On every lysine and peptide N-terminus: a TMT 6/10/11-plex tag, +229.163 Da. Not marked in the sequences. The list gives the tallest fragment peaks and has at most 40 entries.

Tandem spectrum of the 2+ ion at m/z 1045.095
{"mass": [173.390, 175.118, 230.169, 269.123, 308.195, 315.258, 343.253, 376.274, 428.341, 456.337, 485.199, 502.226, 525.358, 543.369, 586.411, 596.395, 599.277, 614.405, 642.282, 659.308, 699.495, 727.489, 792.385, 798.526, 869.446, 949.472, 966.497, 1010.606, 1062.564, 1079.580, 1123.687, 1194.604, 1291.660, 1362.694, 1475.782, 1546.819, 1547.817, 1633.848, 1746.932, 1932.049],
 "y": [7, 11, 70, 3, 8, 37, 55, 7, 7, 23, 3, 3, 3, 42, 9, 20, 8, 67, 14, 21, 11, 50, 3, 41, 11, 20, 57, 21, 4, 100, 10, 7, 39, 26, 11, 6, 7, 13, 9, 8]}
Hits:
* IISAIAPDLPPLPGNSER, high
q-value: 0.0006; Species: Drosophila melanogaster; Precursor neutral mass: 2088.175 Da; Order not fixed by the main ion series: P11-L12, P13-E17
Peak assignments: 175.118 = y1+; 230.169 = whole tag; 269.123 = int PGN; 308.195 = int LPP; 315.258 = a1+; 343.253 = b1+; 428.341 = a2+; 456.337 = b2+; 485.199 = int PGNSE; 525.358 = b3-H2O+; 543.369 = b3+; 586.411 = a4+; 596.395 = b4-H2O+; 614.405 = b4+; 642.282 = y6-NH3+; 659.308 = y6+; 699.495 = a5+; 727.489 = b5+; 798.526 = b6+; 869.446 = y8+; 949.472 = y9-NH3+; 966.497 = y9+; 1010.606 = b8+; 1079.580 = y10+; 1123.687 = b9+; 1194.604 = y11+; 1291.660 = y12+; 1362.694 = y13+; 1475.782 = y14+; 1546.819 = y15+; 1547.817 = y15+ 13C; 1633.848 = y16+; 1746.932 = y17+

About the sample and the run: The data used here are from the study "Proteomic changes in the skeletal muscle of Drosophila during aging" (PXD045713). The analysed material came from Drosophila melanogaster. Recorded for this sample: run type: fraction series; strain: w1118; material: thorax (skeletal muscle), male; mixed conditions: age 1 week and 8 weeks; fraction: 4. The digesting enzyme was trypsin. Instrument = Orbitrap Fusion; fragmentation = HCD.